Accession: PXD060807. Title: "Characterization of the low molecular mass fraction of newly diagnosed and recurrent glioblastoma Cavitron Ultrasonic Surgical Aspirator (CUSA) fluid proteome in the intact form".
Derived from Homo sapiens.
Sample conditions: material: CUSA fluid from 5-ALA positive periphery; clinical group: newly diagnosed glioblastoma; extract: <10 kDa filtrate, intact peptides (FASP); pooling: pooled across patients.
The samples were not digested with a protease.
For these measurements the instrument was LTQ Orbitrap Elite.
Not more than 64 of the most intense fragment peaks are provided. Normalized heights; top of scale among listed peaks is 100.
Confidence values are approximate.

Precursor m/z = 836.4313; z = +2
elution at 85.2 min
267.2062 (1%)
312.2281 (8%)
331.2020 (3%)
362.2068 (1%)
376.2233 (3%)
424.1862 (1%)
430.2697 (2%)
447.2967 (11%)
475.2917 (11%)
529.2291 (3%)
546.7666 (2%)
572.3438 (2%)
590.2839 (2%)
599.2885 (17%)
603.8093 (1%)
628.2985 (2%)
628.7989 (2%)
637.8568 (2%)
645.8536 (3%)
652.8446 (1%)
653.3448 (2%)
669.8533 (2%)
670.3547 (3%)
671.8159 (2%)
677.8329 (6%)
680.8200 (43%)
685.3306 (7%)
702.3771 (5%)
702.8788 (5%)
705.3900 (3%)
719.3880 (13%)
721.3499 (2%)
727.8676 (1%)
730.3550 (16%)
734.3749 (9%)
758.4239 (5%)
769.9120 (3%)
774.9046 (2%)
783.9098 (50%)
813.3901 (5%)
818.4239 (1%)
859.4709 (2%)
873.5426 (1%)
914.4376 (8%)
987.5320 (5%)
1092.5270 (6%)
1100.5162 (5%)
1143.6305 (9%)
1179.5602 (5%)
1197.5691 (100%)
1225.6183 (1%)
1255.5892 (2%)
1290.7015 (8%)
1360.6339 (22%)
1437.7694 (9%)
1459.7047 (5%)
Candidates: {"LVVYPWTQRFFES": "99%"}
Mass error: +1.4 ppm; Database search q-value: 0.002; Order taken from the database: L1-V2
Explained peaks:
529.2291  y4
685.3306  y5
813.3901  y6
914.4376  y7
1100.5162  y8
1197.5691  y9
599.2885  y9^2
1360.6339  y10
680.8200  y10^2
1459.7047  y11
730.3550  y11^2
312.2281  b3
475.2917  b4
572.3438  b5
758.4239  b6
859.4709  b7
987.5320  b8
1143.6305  b9
1290.7015  b10
645.8536  b10^2
1437.7694  b11
719.3880  b11^2
783.9098  b12^2
1179.5602  y9-H2O
590.2839  y9-H2O^2
671.8159  y10-H2O^2
721.3499  y11-H2O^2
774.9046  b12-H2O^2
447.2967  a4
362.2068  VVY internal
424.1862  FFE internal